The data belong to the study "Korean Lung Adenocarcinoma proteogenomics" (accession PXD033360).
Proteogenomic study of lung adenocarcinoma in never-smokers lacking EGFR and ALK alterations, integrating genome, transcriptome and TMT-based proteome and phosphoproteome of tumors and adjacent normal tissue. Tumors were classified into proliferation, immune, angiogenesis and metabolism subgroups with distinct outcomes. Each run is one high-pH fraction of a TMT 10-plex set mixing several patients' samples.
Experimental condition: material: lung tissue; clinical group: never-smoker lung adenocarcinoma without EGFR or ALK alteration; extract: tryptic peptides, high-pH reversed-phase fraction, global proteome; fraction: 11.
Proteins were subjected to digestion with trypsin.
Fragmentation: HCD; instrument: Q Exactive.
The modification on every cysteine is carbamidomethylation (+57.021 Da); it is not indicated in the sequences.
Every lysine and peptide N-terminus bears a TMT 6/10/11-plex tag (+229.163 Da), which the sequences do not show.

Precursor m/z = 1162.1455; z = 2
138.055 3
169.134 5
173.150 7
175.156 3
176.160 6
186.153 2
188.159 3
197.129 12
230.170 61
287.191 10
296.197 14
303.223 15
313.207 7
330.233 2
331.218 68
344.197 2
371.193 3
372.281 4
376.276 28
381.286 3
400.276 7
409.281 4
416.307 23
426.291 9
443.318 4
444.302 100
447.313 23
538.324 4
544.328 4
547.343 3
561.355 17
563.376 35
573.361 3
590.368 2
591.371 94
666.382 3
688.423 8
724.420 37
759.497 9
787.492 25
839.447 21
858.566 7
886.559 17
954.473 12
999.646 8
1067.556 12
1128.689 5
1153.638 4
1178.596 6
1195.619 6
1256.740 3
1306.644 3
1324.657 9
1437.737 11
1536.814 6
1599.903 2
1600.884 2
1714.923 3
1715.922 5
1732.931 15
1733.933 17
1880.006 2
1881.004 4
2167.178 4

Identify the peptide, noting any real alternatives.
{"TLFPVVLEQLDDYNAK": 0.99}

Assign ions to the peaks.
y1 at 376.276; y2 at 447.313; y3 at 561.355; y4 at 724.420; y5 at 839.447; y6 at 954.473; y7 at 1067.556; y8 at 1195.619; y9 at 1324.657; y10 at 1437.737; y11 at 1536.814; y13 at 1732.931; y14 at 1880.006; b1 at 331.218; b2 at 444.302; b3 at 591.371; b4 at 688.423; b5 at 787.492; b6 at 886.559; b7 at 999.646; b8 at 1128.689; b9 at 1256.740; y3-NH3 at 544.328; y8-NH3 at 1178.596; y9-H2O at 1306.644; y13-H2O at 1714.923; b2-H2O at 426.291; b3-H2O at 573.361; a1 at 303.223; a2 at 416.307; a3 at 563.376; a5 at 759.497; a6 at 858.566; parent-NH3 2+ at 1153.638; internal PV-CO at 169.134; internal PV at 197.129; internal PVV at 296.197; internal FPV at 344.197; internal LEQ at 371.193; internal PVVL at 409.281; internal PVVLE at 538.324; internal PVVLEQ at 666.382; intact tag at 230.170; y13-H2O M+1 at 1715.922; y13 M+1 at 1733.933

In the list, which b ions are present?
b1, b2, b3, b4, b5, b6, b7, b8 and b9.

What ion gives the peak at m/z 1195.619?
It is y8 at m/z 1195.619: the last 8 residues (QLDDYNAK), charge 1+.